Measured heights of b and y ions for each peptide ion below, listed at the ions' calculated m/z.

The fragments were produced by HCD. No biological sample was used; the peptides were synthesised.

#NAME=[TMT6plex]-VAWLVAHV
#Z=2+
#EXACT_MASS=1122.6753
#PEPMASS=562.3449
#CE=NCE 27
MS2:
[869.54,0.890] [b6]; [798.51,0.410] [b5]; [795.45,0.020] [y7]; [724.41,0.010] [y6]; [699.44,0.260] [b4]
[586.36,0.090] [b3]; [538.33,0.010] [y5]; [503.81,1.000] [b7++]; [425.25,0.060] [y4]; [329.24,0.040] [b1]
[326.18,0.310] [y3]; [255.15,0.760] [y2]
$$$$

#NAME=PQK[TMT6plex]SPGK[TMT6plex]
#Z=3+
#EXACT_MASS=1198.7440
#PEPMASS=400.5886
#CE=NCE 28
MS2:
[617.38,0.220] [y4]; [551.85,0.620] [y6++]; [530.35,1.000] [y3]; [487.82,0.790] [y5++]; [433.30,0.270] [y2]
[376.28,0.220] [y1]; [335.71,0.820] [b4++]; [292.19,0.550] [b3++]; [265.68,0.450] [y3++]; [226.12,0.310] [b2]
$$$$

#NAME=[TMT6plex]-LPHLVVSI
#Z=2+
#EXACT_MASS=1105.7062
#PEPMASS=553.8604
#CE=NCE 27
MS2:
[888.59,0.020] [b6]; [789.52,0.090] [b5]; [690.45,0.070] [b4]; [577.37,0.110] [b3]; [488.31,0.240] [b7++]
[444.80,0.640] [b6++]; [417.27,0.010] [y4]; [395.26,1.000] [b5++]; [345.73,0.660] [b4++]; [343.25,0.030] [b1]
[318.20,0.050] [y3]; [219.13,0.070] [y2]
$$$$

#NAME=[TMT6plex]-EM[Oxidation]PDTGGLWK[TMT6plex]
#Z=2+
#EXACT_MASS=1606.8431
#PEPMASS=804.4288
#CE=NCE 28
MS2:
[1249.64,0.070] [y9]; [1232.58,0.060] [b9]; [1102.61,0.430] [y8]; [1046.50,0.090] [b8]; [1005.56,0.030] [y7]
[933.42,0.030] [b7]; [890.53,0.720] [y6]; [876.40,0.020] [b6]; [819.38,0.080] [b5]; [789.48,0.280] [y5]
[732.46,0.100] [y4]; [718.33,0.580] [b4]; [675.44,0.070] [y3]; [625.33,0.110] [y9++]; [603.30,0.010] [b3]
[562.36,0.410] [y2]; [551.81,0.050] [y8++]; [506.25,0.850] [b2]; [376.28,0.860] [y1]; [359.21,1.000] [b1]
$$$$

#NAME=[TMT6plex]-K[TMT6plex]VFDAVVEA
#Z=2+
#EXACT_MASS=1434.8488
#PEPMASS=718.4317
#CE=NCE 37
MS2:
[1217.77,0.010] [b7]; [1118.70,0.080] [b6]; [1019.63,0.100] [b5]; [948.59,0.100] [b4]; [833.56,0.010] [b3]
[686.50,0.020] [b2]; [673.91,0.120] [b8++]; [609.39,0.290] [b7++]; [587.43,0.040] [b1]; [559.85,0.930] [b6++]
[510.32,1.000] [b5++]; [474.80,0.990] [b4++]; [318.17,0.020] [y3]; [219.10,0.020] [y2]
$$$$

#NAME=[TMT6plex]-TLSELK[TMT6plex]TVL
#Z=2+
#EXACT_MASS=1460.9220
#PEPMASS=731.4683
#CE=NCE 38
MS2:
[1131.72,0.190] [y8]; [1130.72,0.030] [b6]; [1018.63,0.240] [y7]; [931.60,0.080] [y6]; [802.56,0.210] [y5]
[773.46,0.260] [b5]; [689.48,0.280] [y4]; [665.92,0.860] [b8++]; [660.38,0.490] [b4]; [616.39,1.000] [b7++]
[566.36,0.300] [y8++]; [565.86,0.810] [b6++]; [531.33,0.220] [b3]; [444.30,0.440] [b2]; [332.22,0.070] [y3]
[331.22,0.910] [b1]; [231.17,0.090] [y2]
$$$$

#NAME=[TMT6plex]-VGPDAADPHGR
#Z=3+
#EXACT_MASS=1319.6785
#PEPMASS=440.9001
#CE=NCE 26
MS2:
[855.44,0.430] [b7]; [838.38,0.020] [y8]; [740.41,0.080] [b6]; [723.35,0.030] [y7]; [669.38,0.420] [b5]
[652.32,0.080] [y6]; [598.34,0.540] [b4]; [581.28,0.170] [y5]; [466.25,0.720] [y4]; [386.26,0.130] [b2]
[369.20,0.140] [y3]; [362.18,0.090] [y7++]; [329.24,0.060] [b1]; [326.66,0.070] [y6++]; [291.14,0.080] [y5++]
[233.63,1.000] [y4++]; [232.14,0.080] [y2]; [185.10,0.070] [y3++]; [175.12,0.030] [y1]
$$$$

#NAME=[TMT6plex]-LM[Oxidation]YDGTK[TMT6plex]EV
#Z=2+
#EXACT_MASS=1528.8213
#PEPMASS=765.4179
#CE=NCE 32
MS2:
[1187.58,0.090] [y8]; [1040.55,0.160] [y7]; [926.45,0.020] [b6]; [877.48,0.150] [y6]; [768.38,0.410] [b4]
[762.46,1.000] [y5]; [706.88,0.370] [b8++]; [653.35,0.060] [b3]; [642.36,0.140] [b7++]; [604.39,0.140] [y3]
[594.29,0.020] [y8++]; [490.29,0.130] [b2]; [343.25,0.490] [b1]
$$$$

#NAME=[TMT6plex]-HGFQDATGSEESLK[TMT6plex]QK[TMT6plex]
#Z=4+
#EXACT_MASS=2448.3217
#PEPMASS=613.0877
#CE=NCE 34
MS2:
[1190.75,0.010] [y6]; [1061.71,0.020] [y5]; [1043.51,0.020] [b8]; [986.49,0.020] [b7]; [974.68,0.010] [y4]
[885.44,0.070] [b6]; [875.98,0.070] [y12++]; [861.59,0.060] [y3]; [818.47,0.080] [y11++]; [814.40,0.270] [b5]
[782.95,0.280] [y10++]; [732.43,0.520] [y9++]; [703.92,0.210] [y8++]; [699.38,0.120] [b4]; [660.40,0.170] [y7++]
[595.88,0.290] [y6++]; [571.32,0.520] [b3]; [531.36,0.340] [y5++]; [522.26,0.020] [b8++]; [504.33,0.200] [y2]
[493.75,0.020] [b7++]; [487.84,0.110] [y4++]; [443.22,0.090] [b6++]; [431.30,0.170] [y3++]; [424.25,0.470] [b2]
[407.71,1.000] [b5++]; [376.28,0.210] [y1]; [367.23,0.240] [b1]; [350.19,0.250] [b4++]; [286.16,0.090] [b3++]
[212.63,0.100] [b2++]; [184.12,0.080] [b1++]
$$$$

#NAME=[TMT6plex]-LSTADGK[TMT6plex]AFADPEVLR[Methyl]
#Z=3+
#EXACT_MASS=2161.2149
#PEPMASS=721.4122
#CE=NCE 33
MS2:
[1031.55,0.020] [y9]; [987.55,0.050] [b15++]; [960.51,0.020] [y8]; [931.01,0.060] [b14++]; [910.49,0.090] [y15++]
[881.47,0.090] [b13++]; [866.98,0.020] [y14++]; [816.95,0.020] [b12++]; [816.45,0.020] [y13++]; [780.93,0.020] [y12++]
[768.43,1.000] [b11++]; [742.41,0.010] [y6]; [723.42,0.360] [y11++]; [717.40,0.220] [b5]; [710.91,0.050] [b10++]
[675.40,0.040] [b9++]; [627.38,0.660] [y5]; [602.37,0.030] [b4]; [601.86,0.050] [b8++]; [566.34,0.050] [b7++]
[531.33,0.020] [b3]; [430.29,0.020] [b2]; [401.29,0.040] [y3]; [343.25,0.070] [b1]; [189.13,0.110] [y1]
$$$$

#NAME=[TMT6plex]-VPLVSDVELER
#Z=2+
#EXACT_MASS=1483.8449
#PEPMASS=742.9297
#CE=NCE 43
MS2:
[1156.62,0.520] [y10]; [1068.61,0.040] [b8]; [1059.57,0.050] [y9]; [946.48,0.080] [y8]; [939.57,0.020] [b7]
[847.42,0.080] [y7]; [840.50,0.150] [b6]; [760.38,0.040] [y6]; [725.48,0.010] [b5]; [645.36,0.520] [y5]
[638.44,0.060] [b4]; [546.29,0.060] [y4]; [539.38,0.170] [b3]; [426.29,0.040] [b2]; [417.25,0.290] [y3]
[329.24,1.000] [b1]; [304.16,0.090] [y2]; [175.12,0.750] [y1]
$$$$